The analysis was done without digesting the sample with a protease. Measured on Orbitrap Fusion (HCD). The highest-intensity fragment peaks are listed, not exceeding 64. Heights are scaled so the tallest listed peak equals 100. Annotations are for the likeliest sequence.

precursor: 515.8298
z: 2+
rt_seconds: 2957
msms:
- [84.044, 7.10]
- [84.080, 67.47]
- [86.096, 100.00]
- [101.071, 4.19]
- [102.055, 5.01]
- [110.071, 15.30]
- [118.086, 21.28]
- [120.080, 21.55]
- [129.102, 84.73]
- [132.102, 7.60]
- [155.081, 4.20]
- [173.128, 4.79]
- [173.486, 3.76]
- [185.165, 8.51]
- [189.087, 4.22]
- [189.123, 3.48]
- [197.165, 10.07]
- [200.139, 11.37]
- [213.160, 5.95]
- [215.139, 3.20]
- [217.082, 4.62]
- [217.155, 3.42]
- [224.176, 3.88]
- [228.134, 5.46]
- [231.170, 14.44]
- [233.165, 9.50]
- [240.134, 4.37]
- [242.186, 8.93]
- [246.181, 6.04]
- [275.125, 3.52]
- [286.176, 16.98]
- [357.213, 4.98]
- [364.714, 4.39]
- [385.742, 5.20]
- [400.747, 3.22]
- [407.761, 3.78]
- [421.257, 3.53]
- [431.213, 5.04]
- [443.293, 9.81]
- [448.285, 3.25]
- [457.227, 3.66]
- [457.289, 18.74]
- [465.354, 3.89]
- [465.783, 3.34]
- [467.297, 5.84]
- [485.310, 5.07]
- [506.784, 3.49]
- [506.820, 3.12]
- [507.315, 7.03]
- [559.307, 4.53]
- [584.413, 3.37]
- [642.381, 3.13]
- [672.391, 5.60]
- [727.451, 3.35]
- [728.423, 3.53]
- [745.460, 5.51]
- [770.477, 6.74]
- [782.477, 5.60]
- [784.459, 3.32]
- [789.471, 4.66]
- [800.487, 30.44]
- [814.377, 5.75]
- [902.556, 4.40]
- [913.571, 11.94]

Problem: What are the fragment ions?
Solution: [(118.086, "y(1) +V"), (231.170, "y(2) +L"), (789.471, "y(7)"), (902.556, "y(8) +I"), (242.186, "b(2) +KI"), (584.413, "b(5) +KIT"), (800.487, "b(7) +SE"), (400.747, "b(7)++"), (913.571, "b(8) +L"), (457.289, "b(8)++"), (213.160, "y(2)-H2O"), (224.176, "b(2)-H2O"), (465.354, "b(4)-H2O"), (782.477, "b(7)-H2O"), (448.285, "b(8)-H2O++"), (506.820, "p-H2O++"), (507.315, "p-NH3++"), (431.213, "internal-ITSE"), (84.044, "imm E-H2O"), (84.080, "imm K-NH3"), (86.096, "imm L/I"), (102.055, "imm E")]

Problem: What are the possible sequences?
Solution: KIKITSELV
Match probability: 0.99
Runners-up: none

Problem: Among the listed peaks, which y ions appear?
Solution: y1, y2, y7 and y8.